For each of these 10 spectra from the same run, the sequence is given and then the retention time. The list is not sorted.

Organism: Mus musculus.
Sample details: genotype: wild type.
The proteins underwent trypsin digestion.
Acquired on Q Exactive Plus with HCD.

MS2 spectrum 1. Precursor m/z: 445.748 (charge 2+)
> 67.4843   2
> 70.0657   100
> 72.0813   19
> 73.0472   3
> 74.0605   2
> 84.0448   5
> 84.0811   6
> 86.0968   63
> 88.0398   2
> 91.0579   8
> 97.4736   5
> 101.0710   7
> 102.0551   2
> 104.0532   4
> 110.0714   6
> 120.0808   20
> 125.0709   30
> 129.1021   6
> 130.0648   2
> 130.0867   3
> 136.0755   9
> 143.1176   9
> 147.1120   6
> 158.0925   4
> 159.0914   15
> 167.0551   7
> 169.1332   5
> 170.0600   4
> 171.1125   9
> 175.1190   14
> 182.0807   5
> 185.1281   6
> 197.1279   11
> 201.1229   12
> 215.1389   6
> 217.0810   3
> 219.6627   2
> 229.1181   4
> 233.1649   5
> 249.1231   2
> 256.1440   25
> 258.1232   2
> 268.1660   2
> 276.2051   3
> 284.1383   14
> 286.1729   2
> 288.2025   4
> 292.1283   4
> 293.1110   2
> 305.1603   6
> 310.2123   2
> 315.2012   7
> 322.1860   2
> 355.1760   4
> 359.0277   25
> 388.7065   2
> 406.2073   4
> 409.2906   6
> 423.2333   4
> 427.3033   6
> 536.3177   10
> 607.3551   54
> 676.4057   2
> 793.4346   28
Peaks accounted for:
y1 175.12
y3 423.23
y4 536.32
y5 607.36
b2 284.14
b3 355.18
y1-NH3 158.09
y3-NH3 406.21
a2 256.14
int(AI) 185.13
int(FT) 249.12
imm(P) 70.07
imm(T) 74.06
imm(L/I) 86.10
imm(F) 120.08
imm(W) 159.09
Proposed sequence: WPAIFTR
Conf.: 0.85
Retention time: 108.0 min

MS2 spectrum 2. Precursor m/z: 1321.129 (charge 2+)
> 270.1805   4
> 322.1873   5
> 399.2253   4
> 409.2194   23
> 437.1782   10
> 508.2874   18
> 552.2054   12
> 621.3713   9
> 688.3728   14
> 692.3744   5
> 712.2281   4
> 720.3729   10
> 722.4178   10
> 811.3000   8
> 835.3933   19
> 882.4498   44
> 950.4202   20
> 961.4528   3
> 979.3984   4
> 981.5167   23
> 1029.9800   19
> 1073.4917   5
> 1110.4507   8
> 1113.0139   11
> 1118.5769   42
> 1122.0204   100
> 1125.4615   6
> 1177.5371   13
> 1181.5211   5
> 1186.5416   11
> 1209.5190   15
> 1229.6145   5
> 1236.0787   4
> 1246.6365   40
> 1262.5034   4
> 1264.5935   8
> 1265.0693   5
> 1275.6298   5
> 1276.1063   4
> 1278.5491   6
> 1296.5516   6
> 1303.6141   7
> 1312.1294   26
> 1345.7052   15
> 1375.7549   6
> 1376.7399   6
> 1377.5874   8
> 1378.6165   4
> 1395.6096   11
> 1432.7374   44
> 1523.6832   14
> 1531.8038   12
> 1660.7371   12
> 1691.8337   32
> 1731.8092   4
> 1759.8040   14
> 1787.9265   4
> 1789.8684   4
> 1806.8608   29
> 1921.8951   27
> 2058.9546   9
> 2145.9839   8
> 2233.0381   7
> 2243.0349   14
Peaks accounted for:
y2 322.19
y3 409.22
y4 508.29
y5 621.37
y6 722.42
y7 882.45
y8 981.52
y9 1118.58
y10 1246.64
y11 1345.71
y12 1432.74
y13 1531.80
y14 1691.83
y15 1806.86
y16 1921.90
y16++ 961.45
y17 2058.95
y17++ 1029.98
y18 2145.98
y18++ 1073.49
y19 2243.03
y19++ 1122.02
y20++ 1186.54
y21++ 1236.08
y22++ 1264.59
b3 270.18
b4 399.23
b7 720.37
b8 835.39
b9 950.42
b10 1110.45
b11 1209.52
b12 1296.55
b13 1395.61
b14 1523.68
b15 1660.74
b16 1759.80
b20 2233.04
y10-NH3 1229.61
y19-H2O++ 1113.01
y20-H2O++ 1177.54
b12-H2O 1278.55
a7 692.37
a11 1181.52
a16 1731.81
prec-H2O++ 1312.13
int(PSHD) 437.18
int(PSHDD) 552.21
Proposed sequence: LGVEPSHDDC[+57.0215]VSVQHVC[+57.0215]TIVSFR
Conf.: 0.99
Retention time: 105.5 min

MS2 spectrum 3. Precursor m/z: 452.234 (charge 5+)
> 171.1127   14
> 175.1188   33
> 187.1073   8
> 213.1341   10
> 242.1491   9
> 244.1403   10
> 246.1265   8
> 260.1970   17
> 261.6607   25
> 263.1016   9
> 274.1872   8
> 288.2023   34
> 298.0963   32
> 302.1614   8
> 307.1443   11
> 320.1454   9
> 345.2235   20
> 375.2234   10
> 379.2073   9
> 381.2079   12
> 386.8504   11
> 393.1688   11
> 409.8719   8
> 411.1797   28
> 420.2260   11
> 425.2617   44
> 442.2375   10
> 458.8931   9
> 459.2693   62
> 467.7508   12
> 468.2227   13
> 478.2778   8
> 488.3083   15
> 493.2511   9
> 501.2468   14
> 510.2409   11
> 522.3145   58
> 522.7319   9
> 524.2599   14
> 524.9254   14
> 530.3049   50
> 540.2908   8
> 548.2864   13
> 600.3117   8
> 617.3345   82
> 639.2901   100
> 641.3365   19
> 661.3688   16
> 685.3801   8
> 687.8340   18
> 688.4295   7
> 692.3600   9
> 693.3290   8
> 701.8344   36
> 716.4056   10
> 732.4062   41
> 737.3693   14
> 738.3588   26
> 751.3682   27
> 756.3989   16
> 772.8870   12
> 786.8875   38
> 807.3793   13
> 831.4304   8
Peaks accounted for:
y1 175.12
y2 288.20
y3 425.26
y3++ 213.13
y4 522.31
y4++ 261.66
y5 685.38
y13+++ 540.29
b2 244.14
b4 510.24
b5 639.29
b5++ 320.15
b9+++ 386.85
b11++ 701.83
b11+++ 468.22
b12++ 751.37
b12+++ 501.25
b13++ 786.89
b13+++ 524.93
b8-NH3++ 522.73
int(VA) 171.11
Proposed sequence: SRHEEHERPPFVAYPHLR
Conf.: 0.99
Retention time: 74.4 min

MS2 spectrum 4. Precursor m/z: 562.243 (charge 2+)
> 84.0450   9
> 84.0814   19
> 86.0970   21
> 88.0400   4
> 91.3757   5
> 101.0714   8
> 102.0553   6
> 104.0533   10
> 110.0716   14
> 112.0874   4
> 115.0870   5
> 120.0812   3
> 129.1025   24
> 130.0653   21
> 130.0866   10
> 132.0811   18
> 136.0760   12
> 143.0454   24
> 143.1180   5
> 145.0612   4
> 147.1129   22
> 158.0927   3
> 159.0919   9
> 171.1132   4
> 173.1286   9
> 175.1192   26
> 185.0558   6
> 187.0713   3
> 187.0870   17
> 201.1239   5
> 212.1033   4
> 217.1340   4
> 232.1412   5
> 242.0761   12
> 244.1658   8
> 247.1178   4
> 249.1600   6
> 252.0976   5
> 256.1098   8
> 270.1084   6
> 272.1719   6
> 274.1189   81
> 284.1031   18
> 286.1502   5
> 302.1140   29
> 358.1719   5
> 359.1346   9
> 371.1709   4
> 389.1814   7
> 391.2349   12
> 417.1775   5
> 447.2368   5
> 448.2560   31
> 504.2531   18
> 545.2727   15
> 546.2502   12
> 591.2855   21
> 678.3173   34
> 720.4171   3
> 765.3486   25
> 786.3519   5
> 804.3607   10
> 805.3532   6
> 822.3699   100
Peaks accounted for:
y1 175.12
y2 232.14
y5 504.25
y6 591.29
y7 678.32
y8 765.35
y9 822.37
b2 302.11
b3 359.13
y1-NH3 158.09
y9-H2O 804.36
b2-H2O 284.10
a1 88.04
a2 274.12
int(GS) 145.06
imm(Q-NH3) 84.05
imm(Q) 101.07
imm(R-NH3) 112.09
imm(W) 159.09
Proposed sequence: DWGSSSGSQGR
Conf.: 0.99
Retention time: 33.0 min

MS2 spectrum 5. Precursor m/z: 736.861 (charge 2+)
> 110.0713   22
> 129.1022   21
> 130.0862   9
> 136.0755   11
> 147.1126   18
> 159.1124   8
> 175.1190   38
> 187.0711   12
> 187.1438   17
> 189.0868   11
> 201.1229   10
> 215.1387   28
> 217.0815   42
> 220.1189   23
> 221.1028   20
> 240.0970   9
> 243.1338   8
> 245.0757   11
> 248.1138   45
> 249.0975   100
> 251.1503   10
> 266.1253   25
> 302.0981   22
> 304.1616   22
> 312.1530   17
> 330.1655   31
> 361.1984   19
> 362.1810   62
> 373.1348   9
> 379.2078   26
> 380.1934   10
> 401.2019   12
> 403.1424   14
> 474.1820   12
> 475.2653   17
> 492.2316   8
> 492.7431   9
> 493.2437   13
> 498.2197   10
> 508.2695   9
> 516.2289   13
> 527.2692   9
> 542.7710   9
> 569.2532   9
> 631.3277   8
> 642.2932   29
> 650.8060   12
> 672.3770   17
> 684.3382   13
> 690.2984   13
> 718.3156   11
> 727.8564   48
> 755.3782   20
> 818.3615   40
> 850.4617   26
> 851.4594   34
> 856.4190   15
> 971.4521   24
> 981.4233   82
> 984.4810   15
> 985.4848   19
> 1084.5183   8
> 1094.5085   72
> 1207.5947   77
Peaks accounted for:
y1 175.12
y2 304.16
y5 690.30
y6 818.36
y7 981.42
y8 1094.51
y9 1207.59
b2 266.13
b3 379.21
b2-H2O 248.11
b2-NH3 249.10
b3-H2O 361.20
b3-NH3 362.18
b4-NH3 475.27
prec-H2O++ 727.86
int(HL) 251.15
imm(H) 110.07
imm(Y) 136.08
Proposed sequence: QHLLYQQEEER
Conf.: 0.99
Retention time: 45.9 min

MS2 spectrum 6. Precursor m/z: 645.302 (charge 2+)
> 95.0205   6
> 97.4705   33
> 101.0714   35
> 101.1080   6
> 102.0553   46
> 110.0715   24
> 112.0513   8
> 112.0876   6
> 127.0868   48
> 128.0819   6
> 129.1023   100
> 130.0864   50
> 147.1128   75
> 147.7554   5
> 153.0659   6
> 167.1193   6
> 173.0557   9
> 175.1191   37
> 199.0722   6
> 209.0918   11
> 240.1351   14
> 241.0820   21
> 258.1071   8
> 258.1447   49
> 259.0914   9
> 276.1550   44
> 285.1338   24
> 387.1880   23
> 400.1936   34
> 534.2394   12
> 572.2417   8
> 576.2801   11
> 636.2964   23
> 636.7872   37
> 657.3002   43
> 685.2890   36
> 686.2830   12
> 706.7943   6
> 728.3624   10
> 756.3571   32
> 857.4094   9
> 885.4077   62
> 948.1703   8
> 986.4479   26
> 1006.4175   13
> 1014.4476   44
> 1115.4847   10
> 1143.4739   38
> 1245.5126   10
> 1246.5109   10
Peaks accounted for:
y1 147.11
y2 276.16
y4 534.24
b3 400.19
b5 657.30
b6 756.36
b7 885.41
b8 1014.45
b9 1143.47
b9++ 572.24
y1-H2O 129.10
y1-NH3 130.09
y2-H2O 258.14
y3-H2O 387.19
y9-H2O 1115.48
a6 728.36
a7 857.41
a8 986.45
prec-H2O++ 636.30
prec-NH3++ 636.79
int(EE-H2O) 241.08
int(QE) 258.11
int(EE) 259.09
imm(Q) 101.07
imm(K) 101.11
imm(E) 102.06
imm(R-NH3) 112.09
Proposed sequence: RQDQEVEEEK
Conf.: 0.99
Retention time: 22.2 min

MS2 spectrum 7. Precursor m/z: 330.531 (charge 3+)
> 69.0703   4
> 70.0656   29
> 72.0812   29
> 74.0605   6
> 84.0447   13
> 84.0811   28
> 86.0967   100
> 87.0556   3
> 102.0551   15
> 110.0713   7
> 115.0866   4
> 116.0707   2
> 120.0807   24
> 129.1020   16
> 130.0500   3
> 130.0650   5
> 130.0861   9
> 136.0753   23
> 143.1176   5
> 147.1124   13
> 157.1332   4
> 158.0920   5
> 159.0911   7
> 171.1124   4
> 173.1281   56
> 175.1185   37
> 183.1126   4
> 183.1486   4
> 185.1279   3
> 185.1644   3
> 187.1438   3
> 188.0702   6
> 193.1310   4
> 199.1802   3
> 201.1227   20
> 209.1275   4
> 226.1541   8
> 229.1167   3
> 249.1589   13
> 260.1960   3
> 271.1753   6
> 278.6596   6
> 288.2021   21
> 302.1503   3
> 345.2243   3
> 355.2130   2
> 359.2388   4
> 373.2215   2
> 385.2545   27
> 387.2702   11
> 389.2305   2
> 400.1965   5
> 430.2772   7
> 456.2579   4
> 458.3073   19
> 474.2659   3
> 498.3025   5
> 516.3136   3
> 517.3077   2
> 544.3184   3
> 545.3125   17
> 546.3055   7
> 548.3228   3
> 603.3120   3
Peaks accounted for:
y1 175.12
y2 288.20
y3 387.27
y4 516.31
b2 226.15
b3 373.22
b4 474.27
b5 603.31
y1-NH3 158.09
y2-NH3 271.18
y4-H2O 498.30
b2-NH3 209.13
b3-H2O 355.21
b4-H2O 456.26
a3 345.22
int(EV-CO) 201.12
int(EV) 229.12
imm(P) 70.07
imm(V) 72.08
imm(T) 74.06
imm(E-H2O) 84.04
imm(K-NH3) 84.08
imm(L/I) 86.10
imm(E) 102.06
imm(F) 120.08
Proposed sequence: KPFTEVIR
Conf.: 0.99
Retention time: 54.0 min

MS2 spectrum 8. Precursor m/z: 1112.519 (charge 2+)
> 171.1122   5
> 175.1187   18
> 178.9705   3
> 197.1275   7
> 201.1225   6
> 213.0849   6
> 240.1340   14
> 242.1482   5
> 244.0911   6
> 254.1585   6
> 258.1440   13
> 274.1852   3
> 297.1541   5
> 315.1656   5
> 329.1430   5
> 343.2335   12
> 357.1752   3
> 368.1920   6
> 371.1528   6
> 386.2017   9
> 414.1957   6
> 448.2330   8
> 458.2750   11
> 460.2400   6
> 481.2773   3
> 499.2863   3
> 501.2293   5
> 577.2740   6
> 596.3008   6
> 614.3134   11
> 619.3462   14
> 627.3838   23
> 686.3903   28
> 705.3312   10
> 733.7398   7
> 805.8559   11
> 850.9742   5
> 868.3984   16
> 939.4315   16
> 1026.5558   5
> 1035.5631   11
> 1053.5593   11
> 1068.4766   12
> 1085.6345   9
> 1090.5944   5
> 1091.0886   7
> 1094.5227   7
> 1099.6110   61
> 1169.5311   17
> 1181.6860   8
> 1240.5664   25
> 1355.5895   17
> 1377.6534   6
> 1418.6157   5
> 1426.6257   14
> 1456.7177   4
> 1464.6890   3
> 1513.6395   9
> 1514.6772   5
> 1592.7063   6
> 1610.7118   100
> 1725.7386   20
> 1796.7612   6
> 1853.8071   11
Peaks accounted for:
y1 175.12
y3 448.23
y4 577.27
y5 705.33
y6 868.40
y7 939.43
y8 1068.48
y9 1169.53
y10 1240.57
y11 1355.59
y12 1426.63
y13 1513.64
y14 1610.71
y14++ 805.86
y15 1725.74
y16 1796.76
y17 1853.81
b2 201.12
b3 258.14
b6 499.29
b7 614.31
y14-H2O 1592.71
b3-H2O 240.13
b6-H2O 481.28
b7-H2O 596.30
int(GL) 171.11
int(DP) 213.08
int(LGA) 242.15
int(GAD) 244.09
int(SGLG) 315.17
int(LGAD) 357.18
int(ADPS) 371.15
Proposed sequence: LSGLGADPSADATEAYQELC[+57.0215]R
Conf.: 0.99
Retention time: 121.5 min

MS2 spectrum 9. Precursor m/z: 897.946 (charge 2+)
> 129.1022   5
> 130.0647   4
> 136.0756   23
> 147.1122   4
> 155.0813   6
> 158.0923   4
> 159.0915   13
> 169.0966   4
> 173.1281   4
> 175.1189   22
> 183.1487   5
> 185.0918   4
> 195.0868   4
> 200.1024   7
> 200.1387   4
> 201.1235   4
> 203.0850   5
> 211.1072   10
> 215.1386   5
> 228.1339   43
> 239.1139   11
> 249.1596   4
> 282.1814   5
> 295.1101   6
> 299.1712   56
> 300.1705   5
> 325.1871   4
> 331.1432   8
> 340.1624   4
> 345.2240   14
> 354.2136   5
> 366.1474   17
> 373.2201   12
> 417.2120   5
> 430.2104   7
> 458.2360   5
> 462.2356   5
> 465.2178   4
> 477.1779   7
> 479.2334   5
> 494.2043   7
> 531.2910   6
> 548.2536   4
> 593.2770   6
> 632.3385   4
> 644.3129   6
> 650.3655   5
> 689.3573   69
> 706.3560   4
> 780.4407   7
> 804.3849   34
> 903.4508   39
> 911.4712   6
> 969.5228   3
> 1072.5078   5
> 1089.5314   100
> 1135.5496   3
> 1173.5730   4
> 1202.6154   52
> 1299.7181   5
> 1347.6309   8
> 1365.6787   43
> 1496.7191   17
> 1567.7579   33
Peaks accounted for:
y1 175.12
y3 345.22
y5 531.29
y6 632.34
y7 689.36
y8 804.38
y9 903.45
y10 1089.53
y11 1202.62
y12 1365.68
y13 1496.72
y14 1567.76
b2 228.13
b3 299.17
b4 430.21
b5 593.28
b6 706.36
y1-NH3 158.09
y10-NH3 1072.51
b2-NH3 211.11
a2 200.14
int(QA) 200.10
int(AM) 203.09
int(MY) 295.11
int(IW) 300.17
int(QAM) 331.14
int(AMY) 366.15
int(AMYI) 479.23
int(QAMY) 494.20
imm(Y) 136.08
imm(W) 159.09
Proposed sequence: VQAMYIWVDGTGEGLR
Conf.: 0.99
Retention time: 130.3 min

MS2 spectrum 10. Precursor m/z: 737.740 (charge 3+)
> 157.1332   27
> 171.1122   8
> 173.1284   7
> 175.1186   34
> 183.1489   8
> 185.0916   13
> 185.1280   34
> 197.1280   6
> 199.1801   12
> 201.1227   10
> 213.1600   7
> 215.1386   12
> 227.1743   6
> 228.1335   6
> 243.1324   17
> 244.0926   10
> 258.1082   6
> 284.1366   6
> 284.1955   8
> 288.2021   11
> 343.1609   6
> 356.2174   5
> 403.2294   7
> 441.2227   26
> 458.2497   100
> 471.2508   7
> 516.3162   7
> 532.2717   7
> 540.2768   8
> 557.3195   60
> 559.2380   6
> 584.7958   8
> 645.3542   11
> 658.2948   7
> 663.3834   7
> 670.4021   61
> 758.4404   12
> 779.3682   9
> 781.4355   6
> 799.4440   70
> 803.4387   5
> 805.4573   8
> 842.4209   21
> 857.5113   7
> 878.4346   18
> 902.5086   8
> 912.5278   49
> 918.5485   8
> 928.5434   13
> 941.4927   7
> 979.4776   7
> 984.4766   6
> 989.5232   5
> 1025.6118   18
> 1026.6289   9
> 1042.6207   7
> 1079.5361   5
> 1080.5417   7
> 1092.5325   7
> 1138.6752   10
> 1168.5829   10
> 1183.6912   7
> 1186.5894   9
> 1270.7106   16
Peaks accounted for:
y1 175.12
y3 458.25
y4 557.32
y5 670.40
y6 799.44
y7 912.53
y8 1025.61
y10 1183.69
y11 1270.71
b2 185.13
b3 284.20
b8 842.42
b9 941.49
b12 1186.59
y3-NH3 441.22
y6-H2O 781.44
b12-H2O 1168.58
a2 157.13
int(SL-CO) 173.13
int(VP) 197.13
int(LL-CO) 199.18
int(SL) 201.12
int(LV) 213.16
int(LE-CO) 215.14
int(LL) 227.17
int(LN) 228.13
int(LE) 243.13
int(NE) 244.09
int(PW) 284.14
int(NEV) 343.16
int(LLE) 356.22
Proposed sequence: ALVDSLNEVSSALLELVPWR
Conf.: 0.99
Further peaks fit a co-eluting peptide: LGEHNIDVLEGNEQFINAAK (3+), giving b2 171.11, y4 403.23, y5 516.32, y6 663.38, b7 779.37, b8 878.43
Retention time: 174.3 min